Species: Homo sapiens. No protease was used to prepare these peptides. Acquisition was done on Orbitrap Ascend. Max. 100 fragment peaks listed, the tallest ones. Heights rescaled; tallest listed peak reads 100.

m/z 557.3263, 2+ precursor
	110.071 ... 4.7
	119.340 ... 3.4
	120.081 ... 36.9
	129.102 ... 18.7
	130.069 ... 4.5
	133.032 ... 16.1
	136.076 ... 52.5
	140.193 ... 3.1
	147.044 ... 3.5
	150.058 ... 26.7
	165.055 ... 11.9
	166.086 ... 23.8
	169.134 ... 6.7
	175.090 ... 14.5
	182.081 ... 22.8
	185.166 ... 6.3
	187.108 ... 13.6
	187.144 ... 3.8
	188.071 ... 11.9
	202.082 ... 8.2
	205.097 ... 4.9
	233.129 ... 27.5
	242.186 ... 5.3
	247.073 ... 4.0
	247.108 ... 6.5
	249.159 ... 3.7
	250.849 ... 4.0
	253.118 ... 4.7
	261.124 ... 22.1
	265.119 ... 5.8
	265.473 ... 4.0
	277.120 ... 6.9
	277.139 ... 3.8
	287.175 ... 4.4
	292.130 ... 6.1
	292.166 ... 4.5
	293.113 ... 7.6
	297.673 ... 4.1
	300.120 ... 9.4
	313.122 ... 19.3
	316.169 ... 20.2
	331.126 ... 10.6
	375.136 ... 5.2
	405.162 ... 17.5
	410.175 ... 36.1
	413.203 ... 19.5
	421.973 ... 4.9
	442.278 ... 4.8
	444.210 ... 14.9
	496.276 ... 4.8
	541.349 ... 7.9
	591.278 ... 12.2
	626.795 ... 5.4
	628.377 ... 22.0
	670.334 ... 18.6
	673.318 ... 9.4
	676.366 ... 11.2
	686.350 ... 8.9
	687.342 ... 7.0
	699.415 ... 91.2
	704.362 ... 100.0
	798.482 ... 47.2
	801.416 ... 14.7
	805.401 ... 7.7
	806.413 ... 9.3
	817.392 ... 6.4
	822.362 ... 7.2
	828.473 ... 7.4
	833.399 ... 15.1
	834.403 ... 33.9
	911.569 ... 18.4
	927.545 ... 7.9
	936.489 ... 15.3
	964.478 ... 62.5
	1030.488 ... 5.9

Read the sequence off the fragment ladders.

The precursor m/z of 557.3263 at charge 2+ translates to a neutral mass of 1112.638 Da.

The y series is read from the C-terminus and starts from water plus a proton (19.018):
y2 187.108: +168.090 = possibly A + P
y4 442.278: +255.170 = possibly R + V
y5 541.349: +99.071 = V
y6 628.377: +87.028 = S
y7 699.415: +71.038 = A
y8 798.482: +99.067 = V
y9 911.569: +113.087 = L/I
Last y -> MH+ (whole peptide): 202.08 = possibly A + M, or C + V, or D + S, or T + T

b series, read from the N-terminus, starting from a proton (1.007):
b 316.169: +315.162 = a gap of unknown composition
b 828.473: +512.304 = a gap of unknown composition
b 927.545: +99.072 = V
Gap from the last b ion to MH+ - H2O: 168.09 = possibly A + P

Joining the ladders at b 828.473 and y 442.278: 156.10 = R

Together the steps give [gap 202.08]LVASVRV[gap 168.090], with each open stretch written as its mass. L is written for L/I.

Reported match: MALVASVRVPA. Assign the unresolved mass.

- MA: calculated 202.078, observed 202.08
- PA: calculated 168.090, observed 168.090
The whole peptide comes to 1112.638 Da, against 1112.638 measured.

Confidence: very high
Assigned peaks: 187.11 is y2, 442.28 is y4, 541.35 is y5, 628.38 is y6, 699.42 is y7, 798.48 is y8, 911.57 is y9, 316.17 is b3, 828.47 is b8, 927.55 is b9, 175.09 is a2
Further peaks fit a co-eluting peptide: KYPSDLPYM, charge 2, m/z 557.27; its peaks: 150.06 is y1, 292.17 is b2, 313.12 is y2, 410.18 is y3, 591.28 is b5, 704.36 is b6, 801.42 is b7, 964.48 is b8